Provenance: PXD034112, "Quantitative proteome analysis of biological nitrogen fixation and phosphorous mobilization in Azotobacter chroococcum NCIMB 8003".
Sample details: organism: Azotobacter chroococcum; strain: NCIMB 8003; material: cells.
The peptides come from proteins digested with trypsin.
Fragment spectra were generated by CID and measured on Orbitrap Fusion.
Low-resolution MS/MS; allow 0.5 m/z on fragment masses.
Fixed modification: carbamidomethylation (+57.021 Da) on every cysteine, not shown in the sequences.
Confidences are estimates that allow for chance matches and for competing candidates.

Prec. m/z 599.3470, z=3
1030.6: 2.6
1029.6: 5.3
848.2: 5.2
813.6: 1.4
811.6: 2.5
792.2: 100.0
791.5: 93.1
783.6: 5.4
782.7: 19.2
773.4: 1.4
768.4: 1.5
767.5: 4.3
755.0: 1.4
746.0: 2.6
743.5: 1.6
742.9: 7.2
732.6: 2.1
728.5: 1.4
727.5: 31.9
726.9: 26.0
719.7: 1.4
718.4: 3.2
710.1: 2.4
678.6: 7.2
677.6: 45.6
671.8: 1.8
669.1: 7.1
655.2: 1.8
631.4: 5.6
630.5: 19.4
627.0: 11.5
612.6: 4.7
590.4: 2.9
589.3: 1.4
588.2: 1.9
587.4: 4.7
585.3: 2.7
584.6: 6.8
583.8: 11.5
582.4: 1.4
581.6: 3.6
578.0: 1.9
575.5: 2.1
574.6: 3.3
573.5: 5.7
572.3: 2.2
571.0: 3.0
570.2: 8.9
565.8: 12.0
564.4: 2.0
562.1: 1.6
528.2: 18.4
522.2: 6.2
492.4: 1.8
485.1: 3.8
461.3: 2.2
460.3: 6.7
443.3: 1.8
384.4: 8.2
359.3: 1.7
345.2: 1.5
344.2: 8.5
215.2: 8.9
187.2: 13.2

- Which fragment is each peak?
  a2	187.2
b2	215.2
b3	344.2
y7 2+	384.4
y4	460.3
y4 M+1	461.3
y14 3+	528.2
y15 3+	565.8
y10 2+	570.2
y5	573.5
b10 2+	583.8
y11 2+	627.0
y6	630.5
y6 M+1	631.4
y12 2+	677.6
y13 2+	726.9
b14-H2O 2+	746.0
y7	767.5
y7 M+1	768.4
y14-H2O 2+	782.7
y14 2+	791.5
b15 2+	811.6
b7	813.6
y15 2+	848.2
b9	1029.6
b9 M+1	1030.6

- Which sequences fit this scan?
  TLEVTLRSEHGLTAIR - firm

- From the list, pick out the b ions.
  b2, b3, b7, b9, b10 and b15.

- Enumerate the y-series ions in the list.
  y4, y5, y6, y7, y10, y11, y12, y13, y14 and y15.

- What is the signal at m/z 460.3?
  The peak at m/z 460.3 is the ion y4, which here means the last 4 residues (TAIR), charge 1+.